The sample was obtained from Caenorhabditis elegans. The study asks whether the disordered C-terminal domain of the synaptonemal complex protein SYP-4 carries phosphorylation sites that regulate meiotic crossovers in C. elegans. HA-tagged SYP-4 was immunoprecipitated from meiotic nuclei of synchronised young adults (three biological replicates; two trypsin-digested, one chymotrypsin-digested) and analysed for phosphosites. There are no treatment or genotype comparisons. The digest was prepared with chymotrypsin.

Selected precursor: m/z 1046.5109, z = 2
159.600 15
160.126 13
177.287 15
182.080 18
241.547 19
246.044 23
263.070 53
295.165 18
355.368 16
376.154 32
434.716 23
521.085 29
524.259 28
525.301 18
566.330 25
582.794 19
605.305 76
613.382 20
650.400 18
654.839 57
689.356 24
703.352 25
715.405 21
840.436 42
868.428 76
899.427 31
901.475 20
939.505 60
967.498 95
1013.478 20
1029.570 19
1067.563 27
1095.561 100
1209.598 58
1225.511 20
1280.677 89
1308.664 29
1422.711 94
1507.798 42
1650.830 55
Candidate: RTEHGSTVVQNVNIDM(ox)IY (confidence 0.99)
Modifications: oxidation on M16
Molecular formula: C88H142N26O31S
Matched intensity: 72%
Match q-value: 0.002
Protein match: Probable citrate synthase, mitochondrial (cts-1, P34575)
Position in protein: 54-71
Observed mass: 2091.007 Da
Stretches of unproven order: R1-H4, G5-V8, I14-D15
Annotated peaks: 182.08: y1, 295.17: y2, 524.26: b4, 868.43: b8, 967.50: b9, 1095.56: b10, 1209.60: b11, 605.31: b11++, 1308.66: b12, 654.84: b12++, 1422.71: b13, 1650.83: b15, 899.43: b16++, 703.35: b13-NH3++, 840.44: a8, 939.51: a9, 1067.56: a10, 1280.68: a12, 263.07: int(DM(ox)), 376.15: int(IDM(ox))